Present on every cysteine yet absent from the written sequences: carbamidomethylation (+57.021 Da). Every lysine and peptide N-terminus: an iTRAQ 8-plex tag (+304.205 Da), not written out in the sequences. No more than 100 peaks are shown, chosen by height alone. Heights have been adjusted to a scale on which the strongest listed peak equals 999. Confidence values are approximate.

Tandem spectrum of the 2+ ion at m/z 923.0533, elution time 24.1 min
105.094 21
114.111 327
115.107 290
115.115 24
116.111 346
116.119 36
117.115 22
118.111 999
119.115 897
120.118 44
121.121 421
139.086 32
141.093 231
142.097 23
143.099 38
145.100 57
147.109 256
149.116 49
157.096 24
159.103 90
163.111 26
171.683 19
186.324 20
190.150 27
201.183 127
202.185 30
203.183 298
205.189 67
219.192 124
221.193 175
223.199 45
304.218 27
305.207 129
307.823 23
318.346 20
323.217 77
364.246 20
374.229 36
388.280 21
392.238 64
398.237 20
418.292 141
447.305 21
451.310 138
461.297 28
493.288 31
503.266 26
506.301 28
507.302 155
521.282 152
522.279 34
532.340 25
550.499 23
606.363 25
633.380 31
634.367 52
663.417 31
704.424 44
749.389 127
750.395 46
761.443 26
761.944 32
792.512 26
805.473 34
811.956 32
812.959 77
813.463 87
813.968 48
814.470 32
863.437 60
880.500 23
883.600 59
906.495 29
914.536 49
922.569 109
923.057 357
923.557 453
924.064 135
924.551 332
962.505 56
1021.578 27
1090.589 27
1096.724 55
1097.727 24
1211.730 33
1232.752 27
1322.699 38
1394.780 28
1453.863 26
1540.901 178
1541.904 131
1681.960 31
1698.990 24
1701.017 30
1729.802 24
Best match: SEIDNVKK
Match confidence: good, 90%
PTMs: only the fixed ones
Calculated mass: 1844.1135 Da
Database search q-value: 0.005
Taxon: Homo sapiens
Order not fixed by the main ion series: none
Ion assignments: reporter ion 114.11, reporter ion 115.11, reporter ion 115.12, reporter ion 116.11, reporter ion 116.12, reporter ion 117.12, reporter ion 118.11, reporter ion 119.12, reporter ion 120.12, reporter ion 121.12, whole tag 305.21, a(1) 364.25, b(1) 392.24, y(1) 451.31, a(2) 493.29, b(2)-H2O 503.27, b(2) 521.28, a(3) 606.36, b(3) 634.37, b(4) 749.39, b(4)+i 750.40, b(5) 863.44, y(2) 883.60, precursor-NH3²⁺ 914.54, precursor²⁺ 923.06, precursor²⁺+i 923.56, precursor²⁺+2i 924.06, b(6) 962.51, y(4) 1096.72, y(4)+i 1097.73, y(5) 1211.73, b(7) 1394.78, y(7) 1453.86

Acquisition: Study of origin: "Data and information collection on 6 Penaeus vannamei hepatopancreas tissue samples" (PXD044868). The biological material was derived from Penaeus vannamei. Sample conditions: material: hepatopancreas; treatment: white spot syndrome virus infection; time: 12 h post infection. Digestion was done with trypsin. Recorded on Q Exactive HF.